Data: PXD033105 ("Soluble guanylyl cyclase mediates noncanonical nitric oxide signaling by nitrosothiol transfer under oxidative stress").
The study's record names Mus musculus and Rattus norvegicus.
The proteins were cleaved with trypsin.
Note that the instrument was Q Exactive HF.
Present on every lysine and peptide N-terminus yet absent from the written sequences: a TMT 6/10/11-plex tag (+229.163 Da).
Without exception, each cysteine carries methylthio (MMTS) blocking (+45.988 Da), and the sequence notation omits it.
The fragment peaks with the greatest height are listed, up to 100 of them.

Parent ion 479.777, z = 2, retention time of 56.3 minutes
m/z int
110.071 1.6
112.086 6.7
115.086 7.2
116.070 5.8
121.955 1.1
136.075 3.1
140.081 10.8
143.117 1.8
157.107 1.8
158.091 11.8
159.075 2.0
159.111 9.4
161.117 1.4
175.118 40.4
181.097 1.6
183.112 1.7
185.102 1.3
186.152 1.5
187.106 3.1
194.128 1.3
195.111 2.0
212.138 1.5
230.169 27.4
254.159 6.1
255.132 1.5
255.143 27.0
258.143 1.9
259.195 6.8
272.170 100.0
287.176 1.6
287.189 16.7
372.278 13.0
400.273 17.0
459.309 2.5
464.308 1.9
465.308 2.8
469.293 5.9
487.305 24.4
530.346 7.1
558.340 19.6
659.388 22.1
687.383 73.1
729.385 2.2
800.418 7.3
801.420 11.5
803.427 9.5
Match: GLSAEPR
Est. probability: 0.98
Mods: only the fixed ones
Molecular formula: C38[13C]4H72N11[15N]O13
Monoisotopic mass: 957.5446 Da
Matched intensity: 82%
Backbone bonds with an ion: 6 of 6
Precursor neutral mass: 957.539 Da
Order taken from the database: none
Matched peaks: y1 (175.12), y2 (272.17), b1 (287.19), b2 (400.27), b3 (487.31), b4 (558.34), b5 (687.38), y1-H2O (157.11), y1-NH3 (158.09), y2-H2O (254.16), y2-NH3 (255.14), b3-H2O (469.29), a1 (259.20), a2 (372.28), a3 (459.31), a4 (530.35), a5 (659.39), internal-SA (159.08), imm. R-NH3 (112.09), tag ion (230.17)